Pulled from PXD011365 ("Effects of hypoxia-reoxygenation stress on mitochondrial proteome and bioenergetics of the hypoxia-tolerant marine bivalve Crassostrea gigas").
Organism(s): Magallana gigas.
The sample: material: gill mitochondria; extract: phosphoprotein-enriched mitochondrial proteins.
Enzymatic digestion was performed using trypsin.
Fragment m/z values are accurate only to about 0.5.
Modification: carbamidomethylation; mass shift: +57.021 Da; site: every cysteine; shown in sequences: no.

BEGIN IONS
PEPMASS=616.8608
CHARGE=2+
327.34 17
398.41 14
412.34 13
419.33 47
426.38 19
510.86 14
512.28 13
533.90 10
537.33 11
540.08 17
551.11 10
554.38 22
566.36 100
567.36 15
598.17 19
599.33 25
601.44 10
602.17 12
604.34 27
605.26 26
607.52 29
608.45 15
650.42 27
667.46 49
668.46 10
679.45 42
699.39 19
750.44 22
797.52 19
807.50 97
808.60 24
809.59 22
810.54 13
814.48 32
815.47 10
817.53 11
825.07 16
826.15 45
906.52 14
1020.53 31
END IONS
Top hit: VINVGALFPFR
Conf.: high, 99%
PTMs: none
Chemical formula: C60H93N15O13
Bond coverage: 7 of 10
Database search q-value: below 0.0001
Precursor neutral mass: 1231.707 Da
Stretches of unproven order: V1-I2, P9-R11
Explained peaks: {"y4": 566.36, "y7": 807.50, "b7": 667.46, "y3": 419.33, "y5": 679.45, "b8": 814.48, "y9": 1020.53, "b7-NH3": 650.42, "y7 M+1": 808.60, "y6": 750.44, "b6": 554.38, "b8-NH3": 797.52, "b4": 426.38, "b3": 327.34, "y4 M+1": 567.36, "y9++": 510.86, "a4": 398.41, "y8": 906.52, "b6-NH3": 537.33, "b7 M+1": 668.46, "b8 M+1": 815.47}